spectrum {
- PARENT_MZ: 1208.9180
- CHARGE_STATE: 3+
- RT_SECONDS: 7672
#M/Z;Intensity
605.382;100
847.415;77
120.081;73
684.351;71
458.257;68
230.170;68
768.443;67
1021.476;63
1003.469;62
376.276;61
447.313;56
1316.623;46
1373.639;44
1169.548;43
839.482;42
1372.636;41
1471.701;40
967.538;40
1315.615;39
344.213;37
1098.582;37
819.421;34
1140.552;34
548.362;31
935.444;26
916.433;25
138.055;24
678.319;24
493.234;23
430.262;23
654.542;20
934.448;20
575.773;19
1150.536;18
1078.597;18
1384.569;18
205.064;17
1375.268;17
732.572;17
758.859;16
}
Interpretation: (tmt)-NNPEYSSFFGVMGASSAM(ox)VFSAMGAAYGTAK(tmt) (medium); or (tmt)-NNPEYSSFFGVM(ox)GASSAMVFSAMGAAYGTAK(tmt) (very low)
The peaks do not settle the modification site.
Neutral mass: 3623.732 Da
Annotation for the first candidate: y4 = 605.382 | b5 = 847.415 | imm(F) = 120.081 | b4 = 684.351 | b2 = 458.257 | whole tag = 230.170 | y5 = 768.443 | b7 = 1021.476 | b7-H2O = 1003.469 | y1 = 376.276 | y2 = 447.313 | b9 M+1 = 1316.623 | b10 M+1 = 1373.639 | y6 = 839.482 | b10 = 1372.636 | b11 = 1471.701 | y8 = 967.538 | b9 = 1315.615 | b1 = 344.213 | y9 = 1098.582 | a5 = 819.421 | y3 = 548.362 | b6-H2O = 916.433 | a2 = 430.262 | b6 = 934.448 | b8-H2O = 1150.536

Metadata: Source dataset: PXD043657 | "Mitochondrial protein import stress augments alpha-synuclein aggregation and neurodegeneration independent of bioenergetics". The sample analysed here came from Mus musculus. Conditions of this sample: material: spinal cord, Triton X-100 insoluble fraction; extract: 0.5% Triton X-100 insoluble fraction. Cleaved with trypsin. MS/MS acquired on Orbitrap Fusion Lumos.